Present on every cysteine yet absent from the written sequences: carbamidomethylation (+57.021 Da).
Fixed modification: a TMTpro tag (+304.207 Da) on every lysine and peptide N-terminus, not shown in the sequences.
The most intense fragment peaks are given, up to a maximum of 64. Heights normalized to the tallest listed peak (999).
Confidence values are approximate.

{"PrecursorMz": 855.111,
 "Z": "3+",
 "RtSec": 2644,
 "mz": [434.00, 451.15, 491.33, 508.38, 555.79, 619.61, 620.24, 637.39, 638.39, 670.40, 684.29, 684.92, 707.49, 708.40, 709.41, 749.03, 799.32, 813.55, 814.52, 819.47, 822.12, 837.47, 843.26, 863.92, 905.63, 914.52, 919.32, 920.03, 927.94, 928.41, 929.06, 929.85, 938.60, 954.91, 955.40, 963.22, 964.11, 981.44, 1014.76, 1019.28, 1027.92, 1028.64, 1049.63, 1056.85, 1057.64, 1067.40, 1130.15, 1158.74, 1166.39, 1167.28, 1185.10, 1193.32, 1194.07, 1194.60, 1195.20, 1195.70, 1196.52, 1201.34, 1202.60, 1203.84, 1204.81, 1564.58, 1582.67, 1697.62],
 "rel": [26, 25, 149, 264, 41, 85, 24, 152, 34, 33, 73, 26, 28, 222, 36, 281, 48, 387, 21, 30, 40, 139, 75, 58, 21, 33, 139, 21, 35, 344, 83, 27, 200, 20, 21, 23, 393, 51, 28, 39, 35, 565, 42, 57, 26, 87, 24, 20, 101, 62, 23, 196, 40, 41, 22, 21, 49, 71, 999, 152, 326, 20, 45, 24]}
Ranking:
* KEDEQEEETEAEGK | firm
Modified residues: only the fixed ones
Molecular formula: C89[13C]21H178N20[15N]6O42
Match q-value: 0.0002
Measured neutral mass: 2562.311 Da
Peak identities: 491.33: y2-NH3 or b3++, 508.38: y2, 555.79: b4++, 637.39: y3, 638.39: y3 isotope, 708.40: y4, 709.41: y4 isotope, 749.03: b7++, 813.55: b8++, 819.47: y5-H2O, 837.47: y5, 863.92: b9++, 919.32: b10-H2O++, 928.41: b10++, 938.60: y6, 964.11: b11++, 981.44: b3, 1028.64: b12++, 1067.40: y7, 1196.52: y8, 1582.67: y11

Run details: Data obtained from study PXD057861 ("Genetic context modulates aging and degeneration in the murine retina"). Organism: Mus musculus. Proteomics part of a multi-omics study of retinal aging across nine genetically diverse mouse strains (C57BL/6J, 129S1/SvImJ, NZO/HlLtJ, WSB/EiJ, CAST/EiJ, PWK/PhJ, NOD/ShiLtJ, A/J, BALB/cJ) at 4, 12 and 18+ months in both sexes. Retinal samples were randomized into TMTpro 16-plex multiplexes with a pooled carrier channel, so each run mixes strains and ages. The proteins had been digested by trypsin. Instrument and fragmentation method: Orbitrap Eclipse, CID. MS2 resolution: low (0.5 m/z tolerance).